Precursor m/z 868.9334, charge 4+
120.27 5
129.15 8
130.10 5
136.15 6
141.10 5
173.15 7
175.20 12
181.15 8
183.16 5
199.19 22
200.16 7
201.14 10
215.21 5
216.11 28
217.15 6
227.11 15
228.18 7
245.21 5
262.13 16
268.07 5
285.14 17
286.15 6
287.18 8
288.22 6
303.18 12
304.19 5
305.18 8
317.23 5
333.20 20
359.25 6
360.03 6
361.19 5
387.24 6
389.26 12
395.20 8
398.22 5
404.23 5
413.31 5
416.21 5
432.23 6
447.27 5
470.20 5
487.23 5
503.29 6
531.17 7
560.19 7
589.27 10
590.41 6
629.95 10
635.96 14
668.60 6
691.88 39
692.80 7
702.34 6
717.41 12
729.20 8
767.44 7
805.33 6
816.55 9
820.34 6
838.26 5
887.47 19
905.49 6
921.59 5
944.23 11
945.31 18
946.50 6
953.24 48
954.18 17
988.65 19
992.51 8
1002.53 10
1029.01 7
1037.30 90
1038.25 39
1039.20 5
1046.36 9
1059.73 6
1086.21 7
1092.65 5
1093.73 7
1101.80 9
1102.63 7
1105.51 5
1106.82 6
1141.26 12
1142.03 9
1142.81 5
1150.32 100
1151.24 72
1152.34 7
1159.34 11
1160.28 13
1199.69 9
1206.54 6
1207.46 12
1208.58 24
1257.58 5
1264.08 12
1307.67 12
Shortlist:
  SQSLTNAFNLPEPAPPRPSLS(ph)QDEVKAETIR (confidence 0.60)
  SQSLTNAFNLPEPAPPRPS(ph)LSQDEVKAETIR (confidence 0.35)
Observed mass: 3471.704 Da
Assignments for the first candidate: 175.20 = y1+; 199.19 = b2-NH3+; 216.11 = b2+; 285.14 = b3-H2O+; 303.18 = b3+; 389.26 = y3+; 398.22 = b4-H2O+; 416.21 = b4+; 589.27 = y5+; 635.96 = y17-H3PO4+++ or y16+++; 691.88 = y19-H3PO4+++ or y18+++; 702.34 = b7+; 717.41 = y6+; 816.55 = y7+; 988.65 = y18-H3PO4++; 1037.30 = y19-H3PO4++ or y18++; 1086.21 = y19++; 1101.80 = y20-H3PO4++; 1150.32 = y21-H3PO4++ or y20++; 1207.46 = b22++; 1257.58 = y11-H3PO4+

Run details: The sample was prepared from Mus musculus. These spectra were measured on Orbitrap Fusion Lumos. Expect fragment mass errors of up to 0.5 m/z.